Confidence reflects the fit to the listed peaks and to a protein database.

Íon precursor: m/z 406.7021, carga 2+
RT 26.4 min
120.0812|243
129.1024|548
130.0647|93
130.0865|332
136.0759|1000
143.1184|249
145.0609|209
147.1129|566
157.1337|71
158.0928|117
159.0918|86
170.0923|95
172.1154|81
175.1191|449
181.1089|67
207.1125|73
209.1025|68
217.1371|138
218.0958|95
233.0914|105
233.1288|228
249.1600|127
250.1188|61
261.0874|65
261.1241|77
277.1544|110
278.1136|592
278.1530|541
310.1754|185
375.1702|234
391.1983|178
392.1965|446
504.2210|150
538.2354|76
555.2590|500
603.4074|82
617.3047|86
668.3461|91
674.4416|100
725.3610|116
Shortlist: {"SGLYNMK": "99%"}
Theoretical neutral mass: 811.3898 Da
Mass error: -0.2 ppm
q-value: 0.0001
From protein: 4-hydroxy-tetrahydrodipicolinate reductase (dapB, B4F2T9)
Location: 259-265
Observed mass: 811.390 Da
Fragment matches: y1-18 at 129.1024 | y1-17 at 130.0865 | imm. Y at 136.0759 | b2 at 145.0609 | y1 at 147.1129 | int LY-28 at 249.1600 | int YN-28 at 250.1188 | y2-17 at 261.1241 | int LY at 277.1544 | int YN at 278.1136 | y2 at 278.1530 | y3-17 at 375.1702 | int LYN at 391.1983 | y3 at 392.1965 | y4-17 at 538.2354 | y4 at 555.2590 | y5 at 668.3461 | y6 at 725.3610

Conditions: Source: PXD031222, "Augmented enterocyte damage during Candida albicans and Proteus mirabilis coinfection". The study's record names Candida albicans and Proteus mirabilis HI4320. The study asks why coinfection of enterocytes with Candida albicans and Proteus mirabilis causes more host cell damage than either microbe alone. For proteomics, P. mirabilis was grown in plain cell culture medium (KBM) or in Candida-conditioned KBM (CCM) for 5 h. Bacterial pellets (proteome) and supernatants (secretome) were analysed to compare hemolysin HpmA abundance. Recorded for this sample: strain: HI4320; medium: KBM cell culture medium; treatment: none (unconditioned medium); time: 5 h. Proteolytic enzyme: trypsin. The data come from Q Exactive HF.